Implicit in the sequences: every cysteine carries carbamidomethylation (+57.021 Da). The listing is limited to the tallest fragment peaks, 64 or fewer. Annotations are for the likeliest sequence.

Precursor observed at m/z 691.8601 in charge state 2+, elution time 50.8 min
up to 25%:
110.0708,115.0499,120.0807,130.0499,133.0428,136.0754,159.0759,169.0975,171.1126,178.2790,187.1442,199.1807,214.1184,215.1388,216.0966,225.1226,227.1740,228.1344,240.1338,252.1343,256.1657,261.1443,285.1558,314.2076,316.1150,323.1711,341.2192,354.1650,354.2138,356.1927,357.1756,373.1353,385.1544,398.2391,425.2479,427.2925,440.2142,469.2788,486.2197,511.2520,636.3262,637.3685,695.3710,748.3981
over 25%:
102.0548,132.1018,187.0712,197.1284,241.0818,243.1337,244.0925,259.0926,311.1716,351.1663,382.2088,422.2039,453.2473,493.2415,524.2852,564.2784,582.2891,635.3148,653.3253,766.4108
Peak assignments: 243.1337 = y2-18, 653.3253 = b8, 766.4108 = b9, 422.2039 = b5-18, 493.2415 = b6-18, 635.3148 = b8-18, 564.2784 = b7-18, 351.1663 = b4-18, 102.0548 = a1, 244.0925 = int. GGE, 187.0712 = int. GE, 453.2473 = int. PAAAAA, 582.2891 = b7, 259.0926 = int. EE, 311.1716 = int. PAAA, 132.1018 = y1, 241.0818 = int. EE-18, 382.2088 = int. PAAAA, 511.2520 = b6, 440.2142 = b5, 373.1353 = int. GGEE, 115.0499 = int. GG, 357.1756 = int. LGGE, 240.1338 = int. PAA, 316.1150 = int. GEE, 285.1558 = int. AAAA, 486.2197 = y5-18, 159.0759 = int. GE-28, 261.1443 = y2, 748.3981 = b9-18, 341.2192 = int. LLGG, 228.1344 = int. LGG, 171.1126 = int. LG, 199.1807 = int. LL-28, 214.1184 = int. AAA, 169.0975 = int. PA, 227.1740 = int. LL, 256.1657 = int. AAL
Proposed sequence: EPAAAAAALLGGEEI
ID confidence: secure
Next best: nothing close
Modified residues: none | Monoisotopic mass: 1381.7089 Da | Precursor error: -2.4 ppm | Taxon: Homo sapiens | Neutral mass: 1381.706 Da

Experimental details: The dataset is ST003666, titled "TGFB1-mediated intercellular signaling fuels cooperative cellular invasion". Material from Homo sapiens was analysed. Sample details: material: conditioned medium; strain: follower subpopulation. Digested with trypsin. Acquisition details: instrument Thermo Orbitrap Fusion Lumos Tribrid, fragmentation HCD.